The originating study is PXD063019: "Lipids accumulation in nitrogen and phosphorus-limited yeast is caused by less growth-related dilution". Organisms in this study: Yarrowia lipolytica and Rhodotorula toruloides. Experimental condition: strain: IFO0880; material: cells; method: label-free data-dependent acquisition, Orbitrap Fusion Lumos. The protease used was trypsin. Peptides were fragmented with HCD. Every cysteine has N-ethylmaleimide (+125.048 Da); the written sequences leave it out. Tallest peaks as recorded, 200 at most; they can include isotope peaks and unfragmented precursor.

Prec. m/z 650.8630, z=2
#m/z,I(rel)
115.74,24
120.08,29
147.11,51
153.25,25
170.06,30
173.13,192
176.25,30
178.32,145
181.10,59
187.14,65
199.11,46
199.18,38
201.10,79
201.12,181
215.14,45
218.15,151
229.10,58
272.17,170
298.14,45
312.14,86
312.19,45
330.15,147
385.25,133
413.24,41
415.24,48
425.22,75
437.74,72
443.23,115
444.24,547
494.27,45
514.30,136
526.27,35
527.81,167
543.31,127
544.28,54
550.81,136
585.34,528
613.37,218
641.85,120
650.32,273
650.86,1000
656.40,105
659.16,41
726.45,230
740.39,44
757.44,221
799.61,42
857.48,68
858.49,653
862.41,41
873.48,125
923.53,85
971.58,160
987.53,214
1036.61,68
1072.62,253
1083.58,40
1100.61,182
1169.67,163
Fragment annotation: 147.11 [y1], 218.15 [y2], 444.24 [y4], 543.31 [y5], 656.40 [y6], 757.44 [y7], 858.49 [y8], 971.58 [y9], 1072.62 [y10], 1169.67 [y11], 585.34 [y11^2+], 229.10 [b2], 330.15 [b3], 443.23 [b4], 544.28 [b5], 857.48 [b8], 1083.58 [b10], 201.12 [y2-17], 527.81 [y10-18^2+], 312.14 [b3-18], 425.22 [b4-18], 526.27 [b5-18], 201.10 [a2], 641.85 [precursor-18^2+], 650.86 [precursor^2+], 181.10 [int. PT-18], 187.14 [int. TI-28], 199.11 [int. PT], 215.14 [int. TI], 298.14 [int. PEA], 312.19 [int. PTI], 413.24 [int. PTIT]
Leading candidate: MPTITTLVPEAK (almost certain, 99%)
PTMs: none
Bond coverage: 10 of 11
Order taken from the database: P9-E10